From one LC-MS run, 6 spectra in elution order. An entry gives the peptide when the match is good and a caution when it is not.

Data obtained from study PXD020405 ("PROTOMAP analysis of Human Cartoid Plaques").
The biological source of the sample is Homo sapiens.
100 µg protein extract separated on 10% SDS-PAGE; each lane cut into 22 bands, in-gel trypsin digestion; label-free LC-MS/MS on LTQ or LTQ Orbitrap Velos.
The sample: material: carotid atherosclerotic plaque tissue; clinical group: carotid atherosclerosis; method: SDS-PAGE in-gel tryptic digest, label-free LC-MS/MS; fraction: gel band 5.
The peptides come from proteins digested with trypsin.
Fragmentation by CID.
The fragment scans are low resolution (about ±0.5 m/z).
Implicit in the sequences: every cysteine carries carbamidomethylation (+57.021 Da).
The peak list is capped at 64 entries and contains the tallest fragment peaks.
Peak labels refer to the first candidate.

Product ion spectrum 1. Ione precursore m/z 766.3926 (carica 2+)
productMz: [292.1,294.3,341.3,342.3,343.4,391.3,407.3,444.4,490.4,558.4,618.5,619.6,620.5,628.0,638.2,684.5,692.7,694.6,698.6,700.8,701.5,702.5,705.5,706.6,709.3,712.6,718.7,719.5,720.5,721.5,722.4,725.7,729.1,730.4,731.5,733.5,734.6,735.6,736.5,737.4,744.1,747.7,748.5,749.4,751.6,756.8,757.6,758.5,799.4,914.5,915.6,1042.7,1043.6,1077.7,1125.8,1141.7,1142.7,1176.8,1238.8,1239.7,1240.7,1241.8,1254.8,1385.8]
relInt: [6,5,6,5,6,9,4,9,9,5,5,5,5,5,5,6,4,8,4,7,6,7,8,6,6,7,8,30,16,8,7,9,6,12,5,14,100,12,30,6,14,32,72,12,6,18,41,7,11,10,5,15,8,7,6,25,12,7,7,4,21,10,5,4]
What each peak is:
* 294.3 = y2 +M(ox)K
* 407.3 = y3 +I
* 698.6 = y5 +YQ
* 799.4 = y6 +T
* 914.5 = y7 +D
* 1042.7 = y8 +Q
* 1141.7 = y9 +V
* 1240.7 = y10 +V
* 292.1 = b2 +YK
* 391.3 = b3 +V
* 490.4 = b4 +V
* 618.5 = b5 +Q
* 733.5 = b6 +D
* 1125.8 = b9 +TYQ
* 1238.8 = b10 +I
* 1385.8 = b11 +M(ox)
* 705.5 = a6
* 757.6 = prec-H2O 2+
* 915.6 = y7 isotope
* 1043.6 = y8 isotope
* 1142.7 = y9 isotope
* 1239.7 = b10 isotope
* 1241.8 = y10 isotope
Sequence: YKVVQDTYQIM(ox)K
Probability: 0.99
Theoretical neutral mass: 1530.7752 Da
Protein match: Hepatocyte growth factor-regulated tyrosine kinase substrate (HGS, O14964)

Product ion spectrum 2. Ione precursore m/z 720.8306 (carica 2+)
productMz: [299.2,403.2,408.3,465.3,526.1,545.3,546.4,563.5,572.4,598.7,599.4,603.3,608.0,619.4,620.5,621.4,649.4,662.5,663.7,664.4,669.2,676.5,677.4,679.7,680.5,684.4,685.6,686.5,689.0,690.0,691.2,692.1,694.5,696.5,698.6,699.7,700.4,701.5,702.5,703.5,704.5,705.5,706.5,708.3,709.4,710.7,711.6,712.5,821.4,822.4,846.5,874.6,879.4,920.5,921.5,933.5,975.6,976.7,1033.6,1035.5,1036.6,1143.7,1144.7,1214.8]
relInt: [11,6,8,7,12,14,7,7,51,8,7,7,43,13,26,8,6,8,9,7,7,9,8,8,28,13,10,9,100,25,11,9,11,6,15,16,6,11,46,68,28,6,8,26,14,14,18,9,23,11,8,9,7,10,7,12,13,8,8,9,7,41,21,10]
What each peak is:
* 408.3 = y3 +NM(ox)K
* 545.3 = y4 +H
* 708.3 = y5 +Y
* 821.4 = y6 +L
* 920.5 = y7 +V
* 1035.5 = y8 +D
* 1033.6 = b9
* 603.3 = b6-NH3
* 879.4 = b8-NH3
* 620.5 = y10 2+ or b6
* 709.4 = y5 isotope
* 822.4 = y6 isotope
* 921.5 = y7 isotope
* 1036.6 = y8 isotope
Sequence: NSGFDVLYHNM(ox)K
Probability: 0.90
Theoretical neutral mass: 1439.6503 Da
Protein match: F-BAR domain only protein 2 (FCHO2, Q0JRZ9)

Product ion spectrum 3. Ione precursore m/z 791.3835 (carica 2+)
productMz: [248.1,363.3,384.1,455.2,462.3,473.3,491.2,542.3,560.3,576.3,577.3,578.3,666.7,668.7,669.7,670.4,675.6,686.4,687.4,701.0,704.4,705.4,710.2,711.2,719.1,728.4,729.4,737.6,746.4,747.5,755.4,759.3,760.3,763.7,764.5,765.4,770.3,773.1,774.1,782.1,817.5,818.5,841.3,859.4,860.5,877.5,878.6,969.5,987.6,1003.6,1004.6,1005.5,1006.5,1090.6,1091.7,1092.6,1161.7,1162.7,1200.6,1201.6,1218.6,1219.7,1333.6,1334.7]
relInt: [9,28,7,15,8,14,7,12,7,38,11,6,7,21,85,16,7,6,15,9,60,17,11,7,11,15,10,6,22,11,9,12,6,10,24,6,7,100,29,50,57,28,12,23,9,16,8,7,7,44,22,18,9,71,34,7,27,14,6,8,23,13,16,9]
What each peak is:
* 248.1 = y2 +TK
* 363.3 = y3 +D
* 462.3 = y4 +V
* 576.3 = y5 +N
* 704.4 = y6 +Q
* 817.5 = y7 +I
* 1003.6 = y8 +W
* 1090.6 = y9 +S
* 1161.7 = y10 +A
* 675.6 = y12 2+ +ST
* 719.1 = y13 2+ +S
* 491.2 = b6
* 578.3 = b7 +S
* 764.5 = b8 +W
* 877.5 = b9 +I
* 1005.5 = b10 +Q
* 1218.6 = b12 +NV
* 1333.6 = b13 +D
* 686.4 = y6-H2O
* 687.4 = y6-NH3
* 473.3 = b6-H2O
* 560.3 = b7-H2O
* 746.4 = b8-H2O
* 859.4 = b9-H2O
* 987.6 = b10-H2O
* 1200.6 = b12-H2O
* 1201.6 = b12-NH3
* 782.1 = prec-H2O 2+
* 577.3 = y5 isotope
* 705.4 = y6 isotope
* 747.5 = b8-H2O isotope
* 765.4 = b8 isotope
* 818.5 = y7 isotope
* 860.5 = b9-H2O isotope
* 878.6 = b9 isotope
* 1004.6 = y8 isotope
* 1006.5 = b10 isotope
* 1091.7 = y9 isotope
* 1162.7 = y10 isotope
* 1219.7 = b12 isotope
* 1334.7 = b13 isotope
Sequence: SGSSTASWIQNVDTK via the M+1 peak
Probability: 0.90
Theoretical neutral mass: 1579.7478 Da

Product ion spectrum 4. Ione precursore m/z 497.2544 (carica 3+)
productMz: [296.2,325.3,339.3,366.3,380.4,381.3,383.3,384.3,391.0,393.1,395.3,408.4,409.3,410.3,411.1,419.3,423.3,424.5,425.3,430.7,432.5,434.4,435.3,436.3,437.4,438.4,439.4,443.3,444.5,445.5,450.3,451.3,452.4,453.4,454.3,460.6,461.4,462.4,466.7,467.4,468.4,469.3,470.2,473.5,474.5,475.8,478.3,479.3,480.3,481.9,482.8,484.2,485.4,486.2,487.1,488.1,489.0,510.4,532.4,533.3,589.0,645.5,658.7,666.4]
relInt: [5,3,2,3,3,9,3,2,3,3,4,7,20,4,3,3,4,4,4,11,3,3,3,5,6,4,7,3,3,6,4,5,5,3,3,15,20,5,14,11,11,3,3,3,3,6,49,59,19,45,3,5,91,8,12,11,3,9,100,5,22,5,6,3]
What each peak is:
* 419.3 = b4
* 532.4 = b5 +L
* 533.3 = b5 isotope
Sequence: STTELGENLQELR
Probability: 0.50

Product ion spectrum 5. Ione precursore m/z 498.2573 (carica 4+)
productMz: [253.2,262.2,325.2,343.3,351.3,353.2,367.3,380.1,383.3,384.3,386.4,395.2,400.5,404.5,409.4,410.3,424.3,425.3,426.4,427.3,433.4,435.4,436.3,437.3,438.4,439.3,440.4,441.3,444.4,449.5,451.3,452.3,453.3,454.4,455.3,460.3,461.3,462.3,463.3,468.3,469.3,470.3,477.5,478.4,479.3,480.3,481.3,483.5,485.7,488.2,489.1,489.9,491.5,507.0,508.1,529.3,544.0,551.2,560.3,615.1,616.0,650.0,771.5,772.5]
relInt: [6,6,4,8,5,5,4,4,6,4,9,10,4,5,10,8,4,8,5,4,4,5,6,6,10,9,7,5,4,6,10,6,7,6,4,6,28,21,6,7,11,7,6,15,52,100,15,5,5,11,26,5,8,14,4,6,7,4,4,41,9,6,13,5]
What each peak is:
* 343.3 = y3 +PAR
* 529.3 = y5 +SV
* 771.5 = y7-H2O
* 395.2 = b4-NH3 or y7 2+
* 772.5 = y7-H2O isotope
Sequence: LVQAAQM(ox)LQSDPYSVPAR
Probability: 0.90
Theoretical neutral mass: 1988.9990 Da
Protein match: Vinculin (VCL, P18206)

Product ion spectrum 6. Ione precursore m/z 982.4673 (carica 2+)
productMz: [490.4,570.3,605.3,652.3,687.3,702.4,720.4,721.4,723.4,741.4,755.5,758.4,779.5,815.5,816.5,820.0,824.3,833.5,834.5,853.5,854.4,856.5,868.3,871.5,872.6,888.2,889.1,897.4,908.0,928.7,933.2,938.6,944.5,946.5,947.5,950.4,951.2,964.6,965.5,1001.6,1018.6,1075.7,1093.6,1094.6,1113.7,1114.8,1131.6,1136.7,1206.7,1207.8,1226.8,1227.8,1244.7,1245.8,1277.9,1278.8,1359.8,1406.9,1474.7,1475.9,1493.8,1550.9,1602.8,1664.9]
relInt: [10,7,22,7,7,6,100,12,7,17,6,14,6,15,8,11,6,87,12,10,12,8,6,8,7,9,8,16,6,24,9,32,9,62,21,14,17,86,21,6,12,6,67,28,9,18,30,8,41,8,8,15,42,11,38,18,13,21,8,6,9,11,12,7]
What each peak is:
* 490.4 = y4
* 605.3 = y5 +D
* 720.4 = y6 +D
* 833.5 = y7 +L
* 946.5 = y8 +I
* 1093.6 = y9 +M(ox)
* 1206.7 = y10 +L
* 1277.9 = y11 +A
* 1406.9 = y12 +E
* 1493.8 = y13 +S
* 1550.9 = y14 +G
* 1664.9 = y15 +N
* 687.3 = b7
* 758.4 = b8 +A
* 871.5 = b9 +L
* 1018.6 = b10 +M(ox)
* 1131.6 = b11 +I
* 1244.7 = b12 +L
* 1359.8 = b13 +D
* 1474.7 = b14 +D
* 1602.8 = b15 +Q
* 702.4 = y6-H2O
* 815.5 = y7-H2O
* 1075.7 = y9-H2O
* 741.4 = b8-NH3
* 853.5 = b9-H2O
* 854.4 = b9-NH3
* 1001.6 = b10-NH3
* 1113.7 = b11-H2O
* 1226.8 = b12-H2O
* 1227.8 = b12-NH3
* 721.4 = y6 isotope
* 816.5 = y7-H2O isotope
* 834.5 = y7 isotope
* 947.5 = y8 isotope
* 1094.6 = y9 isotope
* 1207.8 = y10 isotope
* 1245.8 = b12 isotope
* 1278.8 = y11 isotope
Sequence: AVENGSEALM(ox)ILDDQTNK
Probability: 0.99
Theoretical neutral mass: 1962.9204 Da
Protein match: Disabled homolog 2 (DAB2, P98082)